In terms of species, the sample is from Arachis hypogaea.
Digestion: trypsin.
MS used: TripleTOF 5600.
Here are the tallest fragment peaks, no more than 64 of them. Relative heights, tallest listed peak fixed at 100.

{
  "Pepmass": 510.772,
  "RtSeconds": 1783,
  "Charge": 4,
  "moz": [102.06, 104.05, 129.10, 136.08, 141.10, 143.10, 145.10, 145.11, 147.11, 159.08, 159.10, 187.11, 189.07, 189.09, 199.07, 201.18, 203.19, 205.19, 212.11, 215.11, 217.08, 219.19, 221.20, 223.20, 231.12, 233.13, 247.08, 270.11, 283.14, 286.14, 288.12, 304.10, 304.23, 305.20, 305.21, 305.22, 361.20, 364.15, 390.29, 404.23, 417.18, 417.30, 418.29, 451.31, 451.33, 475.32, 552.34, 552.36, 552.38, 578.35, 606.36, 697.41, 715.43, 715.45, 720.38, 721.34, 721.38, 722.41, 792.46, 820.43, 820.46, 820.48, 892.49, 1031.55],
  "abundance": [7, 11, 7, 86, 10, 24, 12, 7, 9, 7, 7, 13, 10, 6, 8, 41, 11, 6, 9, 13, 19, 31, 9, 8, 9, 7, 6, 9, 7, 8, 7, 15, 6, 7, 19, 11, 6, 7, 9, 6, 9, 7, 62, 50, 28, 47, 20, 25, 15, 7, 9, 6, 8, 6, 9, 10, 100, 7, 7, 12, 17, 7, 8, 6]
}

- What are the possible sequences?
  [iTRAQ8plex]-IGMDVAASEFYTK[iTRAQ8plex]
Probability: 99%

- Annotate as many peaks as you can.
  b4: 721.38
Imm-Y: 136.08
b1: 418.29
y1: 451.31
b2: 475.32
y2: 552.36
b5: 820.46
int GMD: 304.10
Imm-M: 104.05
b3: 606.36
int MDVA: 417.18
y3: 715.43
int AS: 159.08
int SEF: 364.15
b8-H2O: 1031.55
y3-H2O: 697.41

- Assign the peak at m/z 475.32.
  m/z 475.32 corresponds to b2, i.e. the first 2 residues (IG), charge 1+.

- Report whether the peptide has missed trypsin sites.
  No missed cleavages.